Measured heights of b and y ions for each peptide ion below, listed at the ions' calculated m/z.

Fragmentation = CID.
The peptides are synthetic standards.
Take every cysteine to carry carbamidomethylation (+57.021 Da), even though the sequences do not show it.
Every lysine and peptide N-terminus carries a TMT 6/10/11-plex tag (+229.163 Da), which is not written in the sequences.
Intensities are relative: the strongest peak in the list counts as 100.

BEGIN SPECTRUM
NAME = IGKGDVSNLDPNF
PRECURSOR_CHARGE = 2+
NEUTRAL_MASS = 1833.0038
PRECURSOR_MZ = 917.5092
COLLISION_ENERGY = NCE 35
343.254(1) = b1
377.182(7) = y3
514.829(3) = b6 2+
558.345(3) = b7 2+
615.366(7) = b8 2+
671.908(7) = b9 2+
729.422(100) = b10 2+
757.534(1) = b3
777.948(3) = b11 2+
834.970(15) = b12 2+
929.582(11) = b5
1028.651(3) = b6
1115.682(4) = b7
1229.725(3) = b8
1342.809(4) = b9
1457.836(17) = b10
END SPECTRUM

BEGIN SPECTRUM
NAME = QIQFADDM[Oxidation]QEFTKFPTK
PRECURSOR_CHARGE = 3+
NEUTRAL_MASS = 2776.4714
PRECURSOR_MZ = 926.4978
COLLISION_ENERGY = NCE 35
358.229(25) = b1
471.313(25) = b2
574.376(100) = y3
599.371(25) = b3
663.913(25) = y7 2+
721.445(75) = y4
746.440(25) = b4
865.981(75) = y10 2+
932.504(50) = b6
1029.024(50) = b13 2+
1047.531(75) = b7
1102.559(75) = b14 2+
1179.750(50) = y6
1210.632(25) = y16 2+
END SPECTRUM

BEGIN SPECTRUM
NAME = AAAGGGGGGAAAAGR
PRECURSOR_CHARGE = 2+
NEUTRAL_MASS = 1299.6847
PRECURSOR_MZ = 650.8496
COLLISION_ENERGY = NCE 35
232.140(2) = y2
301.207(55) = b1
303.178(5) = y3
344.180(19) = y9 2+
372.244(71) = b2
374.215(6) = y4
443.282(55) = b3
445.252(7) = y5
500.303(35) = b4
516.289(4) = y6
557.324(18) = b5
573.310(7) = y7
614.346(14) = b6
630.332(13) = y8
671.367(8) = b7
687.353(12) = y9
728.389(9) = b8
744.375(18) = y10
785.410(23) = b9
801.396(33) = y11
856.447(26) = b10
858.418(100) = y12
927.485(30) = b11
929.455(79) = y13
998.522(27) = b12
1000.492(85) = y14
1069.559(15) = b13
1126.580(18) = b14
END SPECTRUM